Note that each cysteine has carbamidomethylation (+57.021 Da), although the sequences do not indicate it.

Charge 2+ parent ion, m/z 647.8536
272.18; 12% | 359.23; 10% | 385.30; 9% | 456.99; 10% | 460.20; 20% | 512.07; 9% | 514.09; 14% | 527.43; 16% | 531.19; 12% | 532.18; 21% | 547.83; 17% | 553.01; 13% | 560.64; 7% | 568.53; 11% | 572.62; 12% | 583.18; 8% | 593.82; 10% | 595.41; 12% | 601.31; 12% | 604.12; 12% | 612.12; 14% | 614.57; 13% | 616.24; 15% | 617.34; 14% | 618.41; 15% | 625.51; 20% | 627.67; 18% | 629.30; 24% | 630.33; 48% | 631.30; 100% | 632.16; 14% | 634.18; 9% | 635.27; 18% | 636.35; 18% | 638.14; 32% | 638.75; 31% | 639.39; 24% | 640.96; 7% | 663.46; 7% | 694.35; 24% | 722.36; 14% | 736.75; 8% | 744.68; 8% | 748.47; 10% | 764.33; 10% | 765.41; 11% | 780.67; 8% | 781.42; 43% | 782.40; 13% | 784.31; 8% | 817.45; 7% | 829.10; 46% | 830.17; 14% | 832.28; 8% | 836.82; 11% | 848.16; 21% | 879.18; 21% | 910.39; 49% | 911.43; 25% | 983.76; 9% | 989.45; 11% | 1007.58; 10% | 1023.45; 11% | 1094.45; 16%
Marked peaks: 359.23 is y_3 +ALR | 460.20 is y_4 +T | 531.19 is y_5 +A | 694.35 is y_6 +Y | 781.42 is y_7 +S | 910.39 is y_8 +E | 1023.45 is y_9 +I | 1094.45 is y_10 +A | 547.83 is y_10++ | 272.18 is b_3 +SLA | 385.30 is b_4 +I | 601.31 is b_6 +ES | 764.33 is b_7 +Y | 1007.58 is b_10 +ATA | 583.18 is b_6-H2O | 817.45 is b_8-H2O | 989.45 is b_10-H2O | 638.75 is parent-H2O++ | 782.40 is y_7 isotope | 911.43 is y_8 isotope
Peptide call: SLAIESYATALR (0.99)
Modifications: none; Monoisotopic mass: 1293.6929 Da; Mass error: -0.2 ppm; Explained intensity: 32%; Protein's organism: Ceratopteris richardii

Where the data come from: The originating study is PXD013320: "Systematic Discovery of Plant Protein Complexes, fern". Species: Ceratopteris richardii. Sample details: run type: fraction series; material: frond extract; extract: native extract, size exclusion chromatography. Cleavage enzyme: trypsin. Note that the instrument was Orbitrap Fusion. MS2 resolution: low (0.5 m/z tolerance).